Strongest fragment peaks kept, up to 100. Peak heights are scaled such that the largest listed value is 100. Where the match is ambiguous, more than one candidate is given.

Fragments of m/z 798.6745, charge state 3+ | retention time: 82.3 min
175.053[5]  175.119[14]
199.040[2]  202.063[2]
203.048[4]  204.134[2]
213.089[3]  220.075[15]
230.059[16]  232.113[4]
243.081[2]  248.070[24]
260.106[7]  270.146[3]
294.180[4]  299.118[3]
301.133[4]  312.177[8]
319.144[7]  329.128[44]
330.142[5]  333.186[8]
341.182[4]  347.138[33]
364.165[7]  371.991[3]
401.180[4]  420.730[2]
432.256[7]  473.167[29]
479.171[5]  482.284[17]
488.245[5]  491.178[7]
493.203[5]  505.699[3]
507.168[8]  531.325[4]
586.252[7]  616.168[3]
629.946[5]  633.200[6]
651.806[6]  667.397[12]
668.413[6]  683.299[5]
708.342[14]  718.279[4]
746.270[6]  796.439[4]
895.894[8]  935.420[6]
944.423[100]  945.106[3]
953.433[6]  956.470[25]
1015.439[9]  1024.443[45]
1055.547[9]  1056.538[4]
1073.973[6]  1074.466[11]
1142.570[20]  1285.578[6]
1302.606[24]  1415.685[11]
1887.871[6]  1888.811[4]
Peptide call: C(cam)SVC(cam)PD(-h2o)YDLC(cam)SVC(cam)EGKGLHR, probability 45% / C(cam)SVC(cam)PDYD(-h2o)LC(cam)SVC(cam)EGKGLHR, probability 45%
Protein match: Sequestosome-1 (SQSTM1, Q13501); Residues: 142-161
Peak identities for the leading candidate: y16++ 944.423; y17++ 1024.443; b3-H2O 329.128; b3 347.138; int(PD(-h2o)YD) 473.167; y8 956.470; y11 1302.606; b2 248.070; y10 1142.570; y4 482.284; b2-H2O 230.059; a2 220.075; y1 175.119; y12++ 708.342; y6 667.397; y18++ isotope 1074.466; y12 1415.685; y17-H2O++ 1015.439; y9 1055.547; b4 507.168; y15++ 895.894; y2 312.177; int(VC(cam)) 260.106; int(PD(-h2o)YDL) 586.252; a3 319.144; y18++ 1073.973; y16-H2O++ 935.420; y11-NH3 1285.578; y11++ 651.806; a4 479.171; y17+++ 683.299; int(VC(cam)-CO) 232.113; y7 796.439

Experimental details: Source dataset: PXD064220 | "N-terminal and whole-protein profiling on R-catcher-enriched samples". The origin of the sample is Homo sapiens. The digesting enzyme was trypsin. Run on Q Exactive, fragmented with HCD.